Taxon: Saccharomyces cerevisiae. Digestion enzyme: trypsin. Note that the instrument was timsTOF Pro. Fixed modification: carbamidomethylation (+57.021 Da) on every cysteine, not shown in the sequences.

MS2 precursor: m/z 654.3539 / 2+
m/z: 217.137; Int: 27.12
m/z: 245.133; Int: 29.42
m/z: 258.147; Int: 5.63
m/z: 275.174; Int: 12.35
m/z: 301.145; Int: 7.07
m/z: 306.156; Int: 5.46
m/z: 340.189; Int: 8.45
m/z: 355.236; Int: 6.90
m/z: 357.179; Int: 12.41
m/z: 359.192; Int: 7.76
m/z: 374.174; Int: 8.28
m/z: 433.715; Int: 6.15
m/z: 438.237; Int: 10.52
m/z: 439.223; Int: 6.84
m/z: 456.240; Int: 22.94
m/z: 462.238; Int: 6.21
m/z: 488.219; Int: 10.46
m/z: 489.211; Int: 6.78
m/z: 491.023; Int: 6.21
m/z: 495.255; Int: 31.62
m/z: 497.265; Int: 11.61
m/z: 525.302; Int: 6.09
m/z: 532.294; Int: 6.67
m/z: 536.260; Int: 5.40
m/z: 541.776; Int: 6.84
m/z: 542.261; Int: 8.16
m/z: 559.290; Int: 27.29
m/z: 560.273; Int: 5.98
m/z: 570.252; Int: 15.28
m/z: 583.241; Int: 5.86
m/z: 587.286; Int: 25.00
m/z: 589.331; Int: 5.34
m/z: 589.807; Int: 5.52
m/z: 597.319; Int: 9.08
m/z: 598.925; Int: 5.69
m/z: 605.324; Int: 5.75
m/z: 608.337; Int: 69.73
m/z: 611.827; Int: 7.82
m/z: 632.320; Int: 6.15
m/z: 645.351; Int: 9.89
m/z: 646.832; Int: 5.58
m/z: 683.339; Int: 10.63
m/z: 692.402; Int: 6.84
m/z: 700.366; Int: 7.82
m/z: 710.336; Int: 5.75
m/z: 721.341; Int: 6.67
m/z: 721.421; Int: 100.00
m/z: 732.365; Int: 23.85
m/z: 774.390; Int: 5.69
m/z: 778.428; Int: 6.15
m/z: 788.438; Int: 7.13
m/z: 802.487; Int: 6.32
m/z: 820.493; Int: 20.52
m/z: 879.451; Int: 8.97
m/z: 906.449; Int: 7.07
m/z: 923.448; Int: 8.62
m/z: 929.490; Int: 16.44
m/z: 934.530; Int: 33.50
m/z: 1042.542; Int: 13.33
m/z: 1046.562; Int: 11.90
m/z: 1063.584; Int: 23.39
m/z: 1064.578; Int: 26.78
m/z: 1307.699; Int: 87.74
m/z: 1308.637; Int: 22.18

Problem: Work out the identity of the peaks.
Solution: 275.174 (y2+), 438.237 (y3+), 495.255 (y4+), 608.337 (y5+), 721.421 (y6+), 820.493 (y7+), 934.530 (y8+), 1063.584 (y9+), 532.294 (y9++), 245.133 (b2+), 374.174 (b3+), 488.219 (b4+), 587.286 (b5+), 700.366 (b6+), 258.147 (y2-NH3+), 1046.562 (y9-NH3+), 570.252 (b5-NH3+), 683.339 (b6-NH3+), 217.137 (a2+), 559.290 (a5+), 645.351 (precursor-H2O++), 1307.699 (precursor+), 357.179 (int LEN), 462.238 (int LGYQ)

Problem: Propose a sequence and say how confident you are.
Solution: MLENVILGYQK (very high)

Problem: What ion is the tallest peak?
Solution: m/z 721.421 is y6+: the last 6 residues (ILGYQK), charge 1+.

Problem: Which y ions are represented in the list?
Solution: y2, y3, y4, y5, y6, y7, y8 and y9.